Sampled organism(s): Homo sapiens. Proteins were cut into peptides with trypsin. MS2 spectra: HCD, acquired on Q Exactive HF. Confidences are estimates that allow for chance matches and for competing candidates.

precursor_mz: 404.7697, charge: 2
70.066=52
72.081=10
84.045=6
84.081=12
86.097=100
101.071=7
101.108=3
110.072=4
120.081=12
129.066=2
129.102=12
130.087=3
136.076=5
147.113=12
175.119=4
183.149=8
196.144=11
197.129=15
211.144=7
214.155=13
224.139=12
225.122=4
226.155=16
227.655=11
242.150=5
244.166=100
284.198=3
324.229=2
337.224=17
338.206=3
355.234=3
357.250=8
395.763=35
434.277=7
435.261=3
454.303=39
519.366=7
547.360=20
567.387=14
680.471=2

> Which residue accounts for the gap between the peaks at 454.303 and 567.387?
The spacing of 113.084 matches leucine or isoleucine (L/I), whose residue mass is 113.084.

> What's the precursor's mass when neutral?
807.525 Da, which is the difference m/z − 1.00728 multiplied by 2.

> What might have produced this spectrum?
1. QLLPLPK | 98%

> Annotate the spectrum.
147.113,y1
244.166,y2
357.250,y3
454.303,y4
227.655,y4²⁺
567.387,y5
284.198,y5²⁺
680.471,y6
242.150,b2
355.234,b3
129.102,y1-H2O
130.087,y1-NH3
226.155,y2-H2O
224.139,b2-H2O
225.122,b2-NH3
337.224,b3-H2O
338.206,b3-NH3
434.277,b4-H2O
435.261,b4-NH3
547.360,b5-H2O
101.071,a1
214.155,a2
395.763,prec-H2O²⁺
183.149,internal-LP-CO
211.144,internal-LP
324.229,internal-LLP
70.066,immonium P
84.045,immonium Q-NH3
84.081,immonium K-NH3
86.097,immonium L/I
101.108,immonium K

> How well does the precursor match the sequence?
Against the calculated m/z of 404.7682, the error is +3.7 ppm.

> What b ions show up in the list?
b2 and b3.

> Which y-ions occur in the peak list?
y1, y2, y3, y4, y5 and y6.